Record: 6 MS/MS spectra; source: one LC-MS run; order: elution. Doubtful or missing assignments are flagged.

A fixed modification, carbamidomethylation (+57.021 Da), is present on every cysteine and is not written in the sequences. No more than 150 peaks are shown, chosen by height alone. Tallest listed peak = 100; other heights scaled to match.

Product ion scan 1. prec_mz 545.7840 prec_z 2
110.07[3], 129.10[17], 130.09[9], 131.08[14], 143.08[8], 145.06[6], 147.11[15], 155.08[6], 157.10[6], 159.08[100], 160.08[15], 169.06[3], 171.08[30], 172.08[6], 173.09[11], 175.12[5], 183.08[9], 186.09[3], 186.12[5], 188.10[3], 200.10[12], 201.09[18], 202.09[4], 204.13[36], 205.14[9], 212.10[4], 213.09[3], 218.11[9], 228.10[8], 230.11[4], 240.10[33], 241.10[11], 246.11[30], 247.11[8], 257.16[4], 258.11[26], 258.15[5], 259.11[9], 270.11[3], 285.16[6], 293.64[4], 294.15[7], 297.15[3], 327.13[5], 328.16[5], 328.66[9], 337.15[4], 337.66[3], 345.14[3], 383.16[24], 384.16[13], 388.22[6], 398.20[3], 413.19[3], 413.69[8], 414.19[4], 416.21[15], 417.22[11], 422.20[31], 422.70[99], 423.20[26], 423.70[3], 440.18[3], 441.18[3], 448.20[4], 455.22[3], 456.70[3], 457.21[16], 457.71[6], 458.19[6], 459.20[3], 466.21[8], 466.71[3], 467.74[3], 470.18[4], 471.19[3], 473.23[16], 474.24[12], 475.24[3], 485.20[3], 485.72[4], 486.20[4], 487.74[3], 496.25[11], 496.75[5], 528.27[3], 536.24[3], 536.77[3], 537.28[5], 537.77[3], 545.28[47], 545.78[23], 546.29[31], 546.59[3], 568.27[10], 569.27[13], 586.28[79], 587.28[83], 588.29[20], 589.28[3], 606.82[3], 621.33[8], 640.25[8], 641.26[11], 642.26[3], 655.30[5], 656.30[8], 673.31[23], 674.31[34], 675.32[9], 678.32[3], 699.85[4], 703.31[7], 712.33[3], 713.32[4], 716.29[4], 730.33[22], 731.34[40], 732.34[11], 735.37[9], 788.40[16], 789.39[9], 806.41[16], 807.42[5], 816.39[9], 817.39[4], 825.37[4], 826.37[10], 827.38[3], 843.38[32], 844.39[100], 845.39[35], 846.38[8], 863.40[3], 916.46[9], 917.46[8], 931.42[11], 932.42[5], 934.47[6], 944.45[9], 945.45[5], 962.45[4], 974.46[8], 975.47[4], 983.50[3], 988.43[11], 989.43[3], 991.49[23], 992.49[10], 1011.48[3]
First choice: RQAMSELQK - 0.80
Assignments:
129.10  y1-H2O
130.09  y1-NH3
147.11  y1
257.16  y2-H2O
258.15  y2-NH3
467.74  y8++
536.77  parent-H2O++
537.28  parent-NH3++
703.31  b6
735.37  y6
788.40  y7-H2O
806.41  y7
807.42  y7 iso1
816.39  b7
817.39  b7 iso1
916.46  y8-H2O
917.46  y8-H2O iso1
934.47  y8
944.45  b8
945.45  b8 iso1

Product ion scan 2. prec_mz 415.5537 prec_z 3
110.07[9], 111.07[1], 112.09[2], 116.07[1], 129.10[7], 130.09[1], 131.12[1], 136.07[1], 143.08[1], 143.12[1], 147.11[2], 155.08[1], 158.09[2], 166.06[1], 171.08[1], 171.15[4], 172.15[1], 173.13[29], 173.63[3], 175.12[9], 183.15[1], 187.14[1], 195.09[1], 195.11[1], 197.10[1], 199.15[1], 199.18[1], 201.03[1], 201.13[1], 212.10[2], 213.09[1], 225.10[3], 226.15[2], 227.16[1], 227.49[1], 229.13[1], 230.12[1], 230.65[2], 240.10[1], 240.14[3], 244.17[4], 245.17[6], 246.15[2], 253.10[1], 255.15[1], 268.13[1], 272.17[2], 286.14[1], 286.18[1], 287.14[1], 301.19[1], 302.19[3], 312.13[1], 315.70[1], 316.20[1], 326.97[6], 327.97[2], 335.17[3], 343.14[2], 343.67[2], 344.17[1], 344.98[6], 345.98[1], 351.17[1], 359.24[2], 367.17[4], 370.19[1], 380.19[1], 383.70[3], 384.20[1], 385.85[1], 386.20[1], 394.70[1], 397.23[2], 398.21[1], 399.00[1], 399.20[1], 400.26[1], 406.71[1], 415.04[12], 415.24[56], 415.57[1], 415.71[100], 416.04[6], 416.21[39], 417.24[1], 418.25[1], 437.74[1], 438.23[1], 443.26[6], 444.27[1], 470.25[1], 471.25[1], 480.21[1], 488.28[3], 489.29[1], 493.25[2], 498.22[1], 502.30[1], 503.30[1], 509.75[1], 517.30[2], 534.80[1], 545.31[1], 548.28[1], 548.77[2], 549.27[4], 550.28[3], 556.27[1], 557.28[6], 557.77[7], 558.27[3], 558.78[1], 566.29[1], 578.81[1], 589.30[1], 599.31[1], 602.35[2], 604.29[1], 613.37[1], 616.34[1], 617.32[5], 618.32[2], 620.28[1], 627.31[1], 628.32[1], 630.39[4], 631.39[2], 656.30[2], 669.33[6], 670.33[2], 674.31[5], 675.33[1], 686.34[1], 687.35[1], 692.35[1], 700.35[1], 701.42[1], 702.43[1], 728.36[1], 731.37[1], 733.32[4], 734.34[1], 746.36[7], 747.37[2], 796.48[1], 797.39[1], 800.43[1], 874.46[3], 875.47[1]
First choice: IQEKEEELAR - 0.99
Theoretical neutral mass: 1243.6408 Da
Assignments:
112.09  immonium R-NH3
158.09  y1-NH3
175.12  y1
229.13  y2-NH3
246.15  y2
359.24  y3
370.19  b6-H2O++
437.74  y7++
488.28  y4
489.29  y4 iso1
493.25  y8-H2O++
557.28  y9-H2O++
557.77  y9-NH3++
558.27  y9-NH3++ iso1
566.29  y9++
599.31  y5-H2O
617.32  y5
618.32  y5 iso1
628.32  b5
728.36  y6-H2O
746.36  y6
747.37  y6 iso1
874.46  y7

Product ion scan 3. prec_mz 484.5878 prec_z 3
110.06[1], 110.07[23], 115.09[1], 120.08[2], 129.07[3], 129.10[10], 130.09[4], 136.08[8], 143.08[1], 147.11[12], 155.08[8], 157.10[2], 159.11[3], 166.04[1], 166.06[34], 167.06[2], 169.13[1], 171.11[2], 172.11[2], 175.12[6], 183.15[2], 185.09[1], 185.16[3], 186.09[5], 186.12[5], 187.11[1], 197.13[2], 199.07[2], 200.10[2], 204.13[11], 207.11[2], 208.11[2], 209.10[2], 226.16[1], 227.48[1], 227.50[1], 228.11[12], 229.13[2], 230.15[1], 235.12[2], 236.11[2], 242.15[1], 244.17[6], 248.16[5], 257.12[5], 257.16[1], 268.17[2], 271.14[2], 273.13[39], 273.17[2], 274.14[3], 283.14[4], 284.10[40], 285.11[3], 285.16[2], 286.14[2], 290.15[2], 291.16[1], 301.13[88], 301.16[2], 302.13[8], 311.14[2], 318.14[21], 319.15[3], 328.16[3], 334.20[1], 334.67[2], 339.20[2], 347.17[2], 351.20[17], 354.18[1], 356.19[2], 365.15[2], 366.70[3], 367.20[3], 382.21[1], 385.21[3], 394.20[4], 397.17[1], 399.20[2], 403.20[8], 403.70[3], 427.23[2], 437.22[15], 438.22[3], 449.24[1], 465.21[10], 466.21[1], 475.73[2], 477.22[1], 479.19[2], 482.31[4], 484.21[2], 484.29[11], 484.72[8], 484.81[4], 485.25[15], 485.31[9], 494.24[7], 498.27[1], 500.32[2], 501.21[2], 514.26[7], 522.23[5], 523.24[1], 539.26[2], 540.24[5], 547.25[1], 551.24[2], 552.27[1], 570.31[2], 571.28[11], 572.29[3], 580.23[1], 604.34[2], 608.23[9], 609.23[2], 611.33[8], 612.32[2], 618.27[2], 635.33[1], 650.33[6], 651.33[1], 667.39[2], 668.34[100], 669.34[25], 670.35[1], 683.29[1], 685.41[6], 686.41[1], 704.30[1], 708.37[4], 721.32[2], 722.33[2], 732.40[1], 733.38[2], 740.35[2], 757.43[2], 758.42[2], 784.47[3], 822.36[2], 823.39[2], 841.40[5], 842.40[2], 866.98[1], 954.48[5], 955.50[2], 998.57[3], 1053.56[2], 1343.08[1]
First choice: AGGAAAVITEPEHTK - 0.90
Theoretical neutral mass: 1450.7416 Da
Assignments:
110.07  immonium H
129.07  b2
129.10  y1-H2O
130.09  y1-NH3
147.11  y1
186.09  b3
230.15  y2-H2O
248.16  y2
257.12  b4
328.16  b5
385.21  y3
399.20  b6
498.27  b7
514.26  y4
740.35  y6
823.39  y7-H2O
841.40  y7
842.40  y7 iso1
954.48  y8
1053.56  y9
Likely also present: VGQAVDVVGQAGKPK (3+), giving b2 157.10, y2 244.17, b3 285.16, b4 356.19, y5 500.32, y8 784.47, y10 998.57

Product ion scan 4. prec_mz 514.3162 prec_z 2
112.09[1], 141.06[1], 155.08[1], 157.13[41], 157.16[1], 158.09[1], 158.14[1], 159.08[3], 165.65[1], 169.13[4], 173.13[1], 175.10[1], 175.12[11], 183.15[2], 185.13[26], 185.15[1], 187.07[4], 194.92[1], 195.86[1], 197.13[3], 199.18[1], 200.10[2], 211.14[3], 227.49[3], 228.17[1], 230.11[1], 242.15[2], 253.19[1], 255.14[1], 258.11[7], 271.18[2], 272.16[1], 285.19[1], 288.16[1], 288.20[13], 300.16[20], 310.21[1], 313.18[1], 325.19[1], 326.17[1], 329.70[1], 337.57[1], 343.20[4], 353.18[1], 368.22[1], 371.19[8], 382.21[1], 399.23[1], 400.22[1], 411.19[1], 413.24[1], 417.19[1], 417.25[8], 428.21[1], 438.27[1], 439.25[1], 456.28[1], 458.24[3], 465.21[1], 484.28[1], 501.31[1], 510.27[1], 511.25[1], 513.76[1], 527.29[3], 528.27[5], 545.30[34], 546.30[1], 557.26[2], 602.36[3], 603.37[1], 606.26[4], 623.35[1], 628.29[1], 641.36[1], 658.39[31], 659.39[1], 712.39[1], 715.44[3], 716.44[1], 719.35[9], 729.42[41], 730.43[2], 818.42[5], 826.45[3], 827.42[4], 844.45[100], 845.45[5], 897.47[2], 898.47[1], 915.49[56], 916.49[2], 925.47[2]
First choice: LQATLNVLR - 0.50; alternatively ERELIVLR - 0.20
Different peptides fit this precursor.
Assignments for the first candidate:
112.09  immonium R-NH3
158.09  y1-NH3
175.12  y1
242.15  b2
271.18  y2-NH3
285.19  a3
288.20  y2
313.18  b3
484.28  y4-NH3
501.31  y4
623.35  b6-H2O
641.36  b6
715.44  y6
716.44  y6 iso1

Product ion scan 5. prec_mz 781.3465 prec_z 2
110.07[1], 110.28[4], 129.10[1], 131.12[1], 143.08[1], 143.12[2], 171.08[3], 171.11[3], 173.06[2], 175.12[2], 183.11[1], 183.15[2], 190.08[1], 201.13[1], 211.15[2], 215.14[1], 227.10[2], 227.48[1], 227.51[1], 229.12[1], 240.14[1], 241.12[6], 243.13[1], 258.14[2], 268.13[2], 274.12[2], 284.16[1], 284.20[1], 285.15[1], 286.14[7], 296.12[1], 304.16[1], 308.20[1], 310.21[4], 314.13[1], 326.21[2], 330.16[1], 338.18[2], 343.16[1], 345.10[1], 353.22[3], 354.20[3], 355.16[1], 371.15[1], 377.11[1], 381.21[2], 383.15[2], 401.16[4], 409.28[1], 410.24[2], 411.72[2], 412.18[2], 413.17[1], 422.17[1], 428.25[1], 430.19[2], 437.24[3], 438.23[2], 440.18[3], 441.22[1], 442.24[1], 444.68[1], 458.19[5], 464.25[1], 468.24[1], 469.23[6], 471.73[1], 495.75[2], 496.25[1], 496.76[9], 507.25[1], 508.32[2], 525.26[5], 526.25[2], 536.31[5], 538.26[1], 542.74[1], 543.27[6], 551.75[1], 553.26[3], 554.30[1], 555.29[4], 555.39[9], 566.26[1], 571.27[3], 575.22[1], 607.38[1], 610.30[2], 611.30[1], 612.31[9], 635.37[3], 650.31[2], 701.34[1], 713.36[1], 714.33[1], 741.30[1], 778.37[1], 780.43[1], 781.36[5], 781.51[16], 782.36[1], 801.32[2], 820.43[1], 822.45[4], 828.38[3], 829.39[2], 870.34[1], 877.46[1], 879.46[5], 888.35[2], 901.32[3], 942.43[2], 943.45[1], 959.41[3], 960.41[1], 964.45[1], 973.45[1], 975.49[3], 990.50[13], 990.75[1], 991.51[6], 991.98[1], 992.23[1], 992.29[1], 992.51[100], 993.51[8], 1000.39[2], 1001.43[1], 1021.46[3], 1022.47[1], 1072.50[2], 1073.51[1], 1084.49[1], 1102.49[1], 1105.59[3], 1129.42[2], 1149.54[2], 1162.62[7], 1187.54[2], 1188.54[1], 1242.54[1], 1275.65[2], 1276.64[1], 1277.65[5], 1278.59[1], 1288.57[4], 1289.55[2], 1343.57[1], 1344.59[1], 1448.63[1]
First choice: LCTDLMNCLHER - 0.90
Theoretical neutral mass: 1560.6847 Da
Assignments:
110.07  immonium H
175.12  y1
274.12  b2
304.16  y2
441.22  y3
554.30  y4
714.33  y5
828.38  y6
829.39  y6 iso1
959.41  y7
960.41  y7 iso1
1072.50  y8
1073.51  y8 iso1
1187.54  y9
1188.54  y9 iso1
1288.57  y10
1448.63  y11
Likely also present: RCEEPESLTLEVCQCDYR (3+), giving y2 338.18, y5 741.30, b6 801.32, b7 888.35, y7 1000.39, b8 1001.43, y10 1343.57

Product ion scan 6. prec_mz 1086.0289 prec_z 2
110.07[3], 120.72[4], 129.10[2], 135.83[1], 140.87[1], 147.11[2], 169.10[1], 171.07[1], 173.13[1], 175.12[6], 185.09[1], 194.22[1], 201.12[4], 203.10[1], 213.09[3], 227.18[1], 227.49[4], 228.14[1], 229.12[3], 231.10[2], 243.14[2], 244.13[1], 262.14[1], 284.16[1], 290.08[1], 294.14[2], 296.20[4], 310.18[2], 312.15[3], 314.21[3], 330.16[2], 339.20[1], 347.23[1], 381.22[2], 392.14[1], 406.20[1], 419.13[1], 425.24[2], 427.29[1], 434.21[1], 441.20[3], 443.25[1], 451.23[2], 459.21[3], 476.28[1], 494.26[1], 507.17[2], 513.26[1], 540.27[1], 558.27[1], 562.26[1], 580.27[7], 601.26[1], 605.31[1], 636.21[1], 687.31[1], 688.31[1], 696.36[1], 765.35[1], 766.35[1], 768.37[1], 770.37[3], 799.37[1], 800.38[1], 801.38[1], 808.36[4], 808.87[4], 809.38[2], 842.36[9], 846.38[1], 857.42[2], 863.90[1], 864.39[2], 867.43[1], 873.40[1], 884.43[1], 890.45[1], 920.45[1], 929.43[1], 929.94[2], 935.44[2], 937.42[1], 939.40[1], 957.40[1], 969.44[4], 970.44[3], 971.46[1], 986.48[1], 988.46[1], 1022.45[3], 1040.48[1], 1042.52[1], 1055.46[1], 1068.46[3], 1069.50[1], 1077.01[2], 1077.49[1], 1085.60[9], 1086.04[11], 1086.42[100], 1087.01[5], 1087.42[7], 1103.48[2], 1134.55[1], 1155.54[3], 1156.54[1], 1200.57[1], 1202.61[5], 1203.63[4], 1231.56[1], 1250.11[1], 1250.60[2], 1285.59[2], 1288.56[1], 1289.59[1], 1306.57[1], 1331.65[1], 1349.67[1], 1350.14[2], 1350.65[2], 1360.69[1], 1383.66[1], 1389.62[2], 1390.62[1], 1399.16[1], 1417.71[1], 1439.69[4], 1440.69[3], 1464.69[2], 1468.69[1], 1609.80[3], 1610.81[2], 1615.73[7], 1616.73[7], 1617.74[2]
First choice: ISILEPETGKDMSPYEAYK - 0.99
Theoretical neutral mass: 2170.0504 Da
Assignments:
129.10  y1-H2O
147.11  y1
173.13  a2
201.12  b2
296.20  b3-H2O
310.18  y2
314.21  b3
381.22  y3
427.29  b4
513.26  PETGK internal
770.37  y6
799.37  y14-H2O++
808.36  y14++
808.87  y14++ iso1
857.42  y7
863.90  y15-H2O++
864.39  y15-NH3++
929.43  y16++
988.46  y8
1077.01  parent-H2O++
1103.48  y9
1231.56  y10
1288.56  y11
1383.66  b13-H2O
1389.62  y12
1390.62  y12 iso1
1615.73  y14
1616.73  y14 iso1
1617.74  y14 iso2

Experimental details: Source species: Bos taurus. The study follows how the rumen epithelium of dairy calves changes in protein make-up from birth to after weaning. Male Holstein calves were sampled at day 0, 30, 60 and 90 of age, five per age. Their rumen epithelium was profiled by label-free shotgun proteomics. Recorded for this sample: strain: Holstein; material: rumen epithelium. Enzymatic digestion was performed using trypsin. Mass spectrometer: Q Exactive HF. Fragmentation method: HCD.